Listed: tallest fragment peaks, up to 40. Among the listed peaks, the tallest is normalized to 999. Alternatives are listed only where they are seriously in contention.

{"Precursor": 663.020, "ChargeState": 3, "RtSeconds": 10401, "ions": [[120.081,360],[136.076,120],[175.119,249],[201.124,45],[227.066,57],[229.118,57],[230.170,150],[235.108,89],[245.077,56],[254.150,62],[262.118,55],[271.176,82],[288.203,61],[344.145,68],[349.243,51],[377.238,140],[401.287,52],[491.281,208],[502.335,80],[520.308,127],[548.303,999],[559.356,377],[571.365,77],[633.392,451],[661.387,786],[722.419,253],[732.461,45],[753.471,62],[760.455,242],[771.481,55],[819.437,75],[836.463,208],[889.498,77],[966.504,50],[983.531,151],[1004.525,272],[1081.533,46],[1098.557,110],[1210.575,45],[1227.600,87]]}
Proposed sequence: (+229.16)-FNGIVEDFNYGTLLR
Assignment confidence: very strong, 99%
Could also be: none close
Molecular formula: C89[13C]4H140N21[15N]O26
Monoisotopic mass: 1986.0414 Da
Share of listed intensity explained: 95%
Cleavages seen: 14 of 14
Protein's organism: Homo sapiens
Assignments: 175.12 (y1), 288.20 (y2), 401.29 (y3), 502.34 (y4), 559.36 (y5), 722.42 (y6), 836.46 (y7), 983.53 (y8), 1098.56 (y9), 1227.60 (y10), 377.24 (b1), 491.28 (b2), 548.30 (b3), 661.39 (b4), 760.46 (b5), 889.50 (b6), 1004.53 (b7), 271.18 (y2-NH3), 819.44 (y7-NH3), 966.50 (y8-NH3), 1081.53 (y9-NH3), 1210.58 (y10-NH3), 349.24 (a1), 520.31 (a3), 633.39 (a4), 732.46 (a5), 201.12 (internal VE-CO), 227.07 (internal ED-H2O), 229.12 (internal VE), 245.08 (internal ED), 262.12 (internal FN), 344.15 (internal VED), 120.08 (Imm-F), 136.08 (Imm-Y), 230.17 (whole tag)

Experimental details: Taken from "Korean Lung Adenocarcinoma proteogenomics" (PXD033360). Organism of origin: Homo sapiens. Digestion enzyme: trypsin. Instrument used: Q Exactive. Fragmentation used: HCD.